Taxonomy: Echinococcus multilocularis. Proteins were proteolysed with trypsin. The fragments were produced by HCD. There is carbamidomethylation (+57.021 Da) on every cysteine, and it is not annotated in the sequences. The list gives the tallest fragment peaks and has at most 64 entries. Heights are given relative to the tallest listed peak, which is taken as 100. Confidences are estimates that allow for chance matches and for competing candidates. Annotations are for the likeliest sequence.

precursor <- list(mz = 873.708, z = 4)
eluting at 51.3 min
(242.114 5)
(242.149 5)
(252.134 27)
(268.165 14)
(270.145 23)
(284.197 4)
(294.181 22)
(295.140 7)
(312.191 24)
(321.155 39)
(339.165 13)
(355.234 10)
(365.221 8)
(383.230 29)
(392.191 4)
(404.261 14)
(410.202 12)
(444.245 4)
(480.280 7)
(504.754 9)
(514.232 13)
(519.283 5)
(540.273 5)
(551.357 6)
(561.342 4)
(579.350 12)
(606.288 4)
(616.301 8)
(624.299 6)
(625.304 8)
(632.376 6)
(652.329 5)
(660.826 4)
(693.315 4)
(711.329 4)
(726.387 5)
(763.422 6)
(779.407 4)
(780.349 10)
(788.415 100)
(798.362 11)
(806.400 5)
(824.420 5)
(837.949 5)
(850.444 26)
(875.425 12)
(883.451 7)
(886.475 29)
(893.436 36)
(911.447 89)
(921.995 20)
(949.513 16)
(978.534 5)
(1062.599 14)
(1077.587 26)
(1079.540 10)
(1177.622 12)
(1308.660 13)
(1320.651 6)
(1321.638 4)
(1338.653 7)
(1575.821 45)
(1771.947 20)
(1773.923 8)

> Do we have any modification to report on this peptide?
Negative.

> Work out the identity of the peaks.
* 404.261 = y3
* 519.283 = y4
* 632.376 = y5
* 850.444 = y7
* 949.513 = y8
* 1062.599 = y9
* 1177.622 = y10
* 1308.660 = y11
* 1575.821 = y14
* 788.415 = y14++
* 837.949 = y15++
* 1771.947 = y16
* 886.475 = y16++
* 921.995 = y17++
* 978.534 = y18++
* 1077.587 = y20++
* 242.114 = b3
* 339.165 = b4
* 624.299 = b7
* 711.329 = b8
* 798.362 = b9
* 911.447 = b10
* 1079.540 = b12
* 1338.653 = b15
* 779.407 = y14-H2O++
* 321.155 = b4-H2O
* 606.288 = b7-H2O
* 693.315 = b8-H2O
* 780.349 = b9-H2O
* 893.436 = b10-H2O
* 1320.651 = b15-H2O
* 883.451 = a10
* 252.134 = int. PGP
* 268.165 = int. APV
* 270.145 = int. PAT
* 294.181 = int. PVP
* 312.191 = int. PTI
* 365.221 = int. APVP
* 383.230 = int. IPAT
* 480.280 = int. PTIAP
* 514.232 = int. PGLMD
* 579.350 = int. PTIAPV

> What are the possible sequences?
SPGPPSTSSIPATSAPTIAPVPGLMDLVSMLDKTR
Match confidence: 0.98